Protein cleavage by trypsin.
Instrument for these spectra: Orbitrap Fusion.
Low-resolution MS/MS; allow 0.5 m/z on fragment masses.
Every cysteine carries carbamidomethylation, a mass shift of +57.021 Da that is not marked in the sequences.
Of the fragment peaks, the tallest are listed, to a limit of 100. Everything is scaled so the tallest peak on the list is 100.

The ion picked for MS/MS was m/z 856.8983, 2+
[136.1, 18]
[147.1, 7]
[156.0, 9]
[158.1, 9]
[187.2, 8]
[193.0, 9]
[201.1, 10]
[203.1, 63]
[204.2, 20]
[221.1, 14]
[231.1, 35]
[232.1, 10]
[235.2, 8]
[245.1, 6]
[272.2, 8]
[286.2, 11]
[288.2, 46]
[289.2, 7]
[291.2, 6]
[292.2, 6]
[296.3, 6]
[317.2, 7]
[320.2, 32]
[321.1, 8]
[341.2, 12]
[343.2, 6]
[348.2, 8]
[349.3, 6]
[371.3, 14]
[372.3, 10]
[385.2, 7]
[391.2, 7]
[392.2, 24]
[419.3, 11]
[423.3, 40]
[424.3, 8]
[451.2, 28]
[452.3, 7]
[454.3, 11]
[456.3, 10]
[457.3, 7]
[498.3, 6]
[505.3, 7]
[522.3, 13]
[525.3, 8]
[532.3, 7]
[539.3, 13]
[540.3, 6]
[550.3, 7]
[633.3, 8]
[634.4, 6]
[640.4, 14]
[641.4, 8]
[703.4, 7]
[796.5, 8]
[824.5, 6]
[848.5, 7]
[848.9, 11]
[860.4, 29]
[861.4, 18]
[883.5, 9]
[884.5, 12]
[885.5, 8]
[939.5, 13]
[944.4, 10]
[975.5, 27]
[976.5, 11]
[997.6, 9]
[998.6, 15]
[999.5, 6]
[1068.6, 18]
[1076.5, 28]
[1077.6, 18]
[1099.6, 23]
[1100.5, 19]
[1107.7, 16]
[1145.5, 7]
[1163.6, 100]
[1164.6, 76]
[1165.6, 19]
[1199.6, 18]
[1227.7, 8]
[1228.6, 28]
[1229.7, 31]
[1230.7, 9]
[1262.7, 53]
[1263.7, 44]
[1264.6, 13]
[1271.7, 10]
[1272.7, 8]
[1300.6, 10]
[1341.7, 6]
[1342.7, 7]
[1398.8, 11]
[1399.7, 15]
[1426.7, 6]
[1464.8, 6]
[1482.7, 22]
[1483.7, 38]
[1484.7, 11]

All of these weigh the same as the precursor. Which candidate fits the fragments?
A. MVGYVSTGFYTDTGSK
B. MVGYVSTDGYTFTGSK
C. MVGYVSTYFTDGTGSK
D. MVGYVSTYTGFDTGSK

The answer is MVGYVSTDGYTFTGSK, option B. Matched b and y ions stand at 12 for A, 15 for B, 13 for C and 12 for D.

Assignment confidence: 0.98
Ion assignments:
y11+ 1163.6
y11+ isotope 1164.6
a2+ 203.1
y12+ 1262.7
b3+ 288.2
y12+ isotope 1263.7
a4+ 423.3
b2+ 231.1
y8+ 860.4
b4+ 451.2
y10+ 1076.5
y9+ 975.5
y4+ 392.2
y14+ 1482.7
imm(Y) 136.1
y10+ isotope 1077.6
y8+ isotope 861.4
y6+ 640.4
a5+ or y5-NH3+ 522.3
y5+ 539.3
y9+ isotope 976.5
y1+ 147.1
b5-H2O+ 532.3
b5+ 550.3
b4+ isotope 452.3
y11-H2O+ 1145.5
y3+ 291.2
y5+ isotope 540.3
y14-H2O+ 1464.8